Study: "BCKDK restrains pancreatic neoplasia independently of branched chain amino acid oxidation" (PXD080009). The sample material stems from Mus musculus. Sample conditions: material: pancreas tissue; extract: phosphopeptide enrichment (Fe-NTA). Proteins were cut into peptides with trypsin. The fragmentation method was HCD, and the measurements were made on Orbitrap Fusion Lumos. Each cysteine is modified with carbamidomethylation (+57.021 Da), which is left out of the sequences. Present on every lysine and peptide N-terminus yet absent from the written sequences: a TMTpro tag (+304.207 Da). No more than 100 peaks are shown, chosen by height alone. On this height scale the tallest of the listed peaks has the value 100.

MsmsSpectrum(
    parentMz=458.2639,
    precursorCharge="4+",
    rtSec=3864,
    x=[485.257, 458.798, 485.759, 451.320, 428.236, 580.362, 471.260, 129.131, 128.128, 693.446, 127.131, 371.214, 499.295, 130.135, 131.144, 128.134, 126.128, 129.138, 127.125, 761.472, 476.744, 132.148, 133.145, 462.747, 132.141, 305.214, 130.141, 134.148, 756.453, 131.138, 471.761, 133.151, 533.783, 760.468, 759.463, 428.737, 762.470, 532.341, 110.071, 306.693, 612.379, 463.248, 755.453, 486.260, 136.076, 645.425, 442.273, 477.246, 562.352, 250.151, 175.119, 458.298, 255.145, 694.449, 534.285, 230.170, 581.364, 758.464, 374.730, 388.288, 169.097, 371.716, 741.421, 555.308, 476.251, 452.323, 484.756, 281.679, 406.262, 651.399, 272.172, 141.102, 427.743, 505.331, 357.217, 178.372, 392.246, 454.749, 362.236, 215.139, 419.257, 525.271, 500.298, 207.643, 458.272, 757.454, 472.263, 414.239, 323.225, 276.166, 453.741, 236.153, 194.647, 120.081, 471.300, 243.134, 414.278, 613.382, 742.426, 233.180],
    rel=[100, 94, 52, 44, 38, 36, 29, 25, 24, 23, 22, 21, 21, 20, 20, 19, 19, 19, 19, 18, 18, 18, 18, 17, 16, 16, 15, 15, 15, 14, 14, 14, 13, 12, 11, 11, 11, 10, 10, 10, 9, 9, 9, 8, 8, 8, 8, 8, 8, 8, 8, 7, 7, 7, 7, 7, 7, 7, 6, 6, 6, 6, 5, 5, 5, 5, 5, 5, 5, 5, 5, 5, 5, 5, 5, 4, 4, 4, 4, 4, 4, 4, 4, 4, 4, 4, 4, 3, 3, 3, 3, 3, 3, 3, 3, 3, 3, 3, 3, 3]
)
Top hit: GHLENNPALEK, 99%
Explained intensity: 67%
Cleavages seen: 10 of 10
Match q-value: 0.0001
Source protein: Large ribosomal subunit protein uL10 (Rplp0, P14869)
Residues: 67-77
Organism: Mus musculus
Measured neutral mass: 1829.026 Da
Residues the ladder does not order: none
Annotated peaks: 485.26: b6++; 485.76: b6++ isotope; 451.32: y1; 428.24: b5++; 580.36: y2; 129.13: reporter; 128.13: reporter; 693.45: y3; 127.13: reporter; 371.21: b4++; 499.30: b2; 130.14: reporter; 131.14: reporter; 128.13: reporter; 126.13: reporter; 129.14: reporter; 127.13: reporter; 476.74: b6-NH3++; 132.15: reporter; 133.15: reporter; 132.14: reporter; 305.21: tag ion; 130.14: reporter; 134.15: reporter; 131.14: reporter; 133.15: reporter; 533.78: b7++; 428.74: b5++ isotope; 110.07: imm H; 306.69: b3++; 612.38: b3; 486.26: b6++ 2nd isotope; 477.25: b6-NH3++ isotope; 562.35: y2-H2O; 250.15: b2++; 694.45: y3 isotope; 534.29: b7++ isotope; 581.36: y2 isotope; 169.10: internal PA; 371.72: b4++ isotope; 741.42: b4; 476.25: b6-H2O++; 452.32: y1 isotope; 281.68: y2-H2O++; 141.10: internal PA-CO; 362.24: b1; 215.14: internal LE-CO; 525.27: b7-NH3++; 500.30: b2 isotope; 471.30: a2; 243.13: internal LE; 613.38: b3 isotope; 742.43: b4 isotope